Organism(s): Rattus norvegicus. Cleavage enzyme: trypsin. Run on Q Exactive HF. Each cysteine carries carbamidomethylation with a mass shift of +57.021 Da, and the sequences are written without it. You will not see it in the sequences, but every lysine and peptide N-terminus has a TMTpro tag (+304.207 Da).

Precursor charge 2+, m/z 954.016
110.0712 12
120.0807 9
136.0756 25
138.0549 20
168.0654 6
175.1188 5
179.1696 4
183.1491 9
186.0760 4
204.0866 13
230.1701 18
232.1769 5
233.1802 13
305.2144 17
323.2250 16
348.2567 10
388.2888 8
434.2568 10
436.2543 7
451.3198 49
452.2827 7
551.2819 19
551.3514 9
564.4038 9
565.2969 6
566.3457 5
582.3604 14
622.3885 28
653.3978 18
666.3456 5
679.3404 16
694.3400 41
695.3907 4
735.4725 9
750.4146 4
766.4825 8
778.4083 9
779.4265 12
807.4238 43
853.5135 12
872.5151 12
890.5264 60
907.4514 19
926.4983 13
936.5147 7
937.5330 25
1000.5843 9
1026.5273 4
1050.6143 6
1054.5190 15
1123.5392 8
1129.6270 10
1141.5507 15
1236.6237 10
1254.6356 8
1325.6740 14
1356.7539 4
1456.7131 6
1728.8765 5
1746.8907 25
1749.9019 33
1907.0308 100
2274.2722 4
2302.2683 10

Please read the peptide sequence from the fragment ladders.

The 2+ precursor ion, m/z 954.016, has neutral mass 1906.017 Da.

Here is the y series, read from the C-terminus and starting from water plus a proton (19.018):
y1 451.3198: +432.3020 = K(+304.21)
y2 582.3604: +131.0406 = M
y3 653.3978: +71.0374 = A
y4 766.4825: +113.0847 = L/I
y5 853.5135: +87.0310 = S
y6 1000.5843: +147.0708 = F
y7 1129.6270: +129.0427 = E
y9 1356.7539: +227.1269 = possibly A + R, or L/I + N, or Q + V
Last y -> MH+ (whole peptide): 550.27 = possibly D + M, after taking off the terminal +304.21

From the N-terminus, the b series, with one proton (1.007) as its origin:
b1 436.2543: +435.2470 = M with the terminal +304.21
b2 551.2819: +115.0276 = D
b3 679.3404: +128.0585 = Q
b4 778.4083: +99.0679 = V
b5 907.4514: +129.0431 = E
b6 1054.5190: +147.0676 = F
b7 1141.5507: +87.0317 = S
b8 1254.6356: +113.0849 = L/I
b9 1325.6740: +71.0384 = A
b10 1456.7131: +131.0391 = M
Between the last b ion and the whole peptide (MH+ - H2O): 432.30 = K(+304.21)

Assigned peptide MDQVEFSIAMK, theoretical mass 1906.019 Da. The ladders do not distinguish L from I.

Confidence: 0.99
Labelled peaks: [(120.0807, "F immonium"), (305.2144, "whole tag"), (436.2543, "b_1"), (451.3198, "y_1"), (551.2819, "b_2"), (582.3604, "y_2"), (653.3978, "y_3"), (679.3404, "b_3"), (750.4146, "a_4"), (766.4825, "y_4"), (778.4083, "b_4"), (853.5135, "y_5"), (907.4514, "b_5"), (1000.5843, "y_6"), (1026.5273, "a_6"), (1054.5190, "b_6"), (1123.5392, "b_7-18"), (1129.6270, "y_7"), (1141.5507, "b_7"), (1236.6237, "b_8-18"), (1254.6356, "b_8"), (1325.6740, "b_9"), (1356.7539, "y_9"), (1456.7131, "b_10"), (1907.0308, "p")]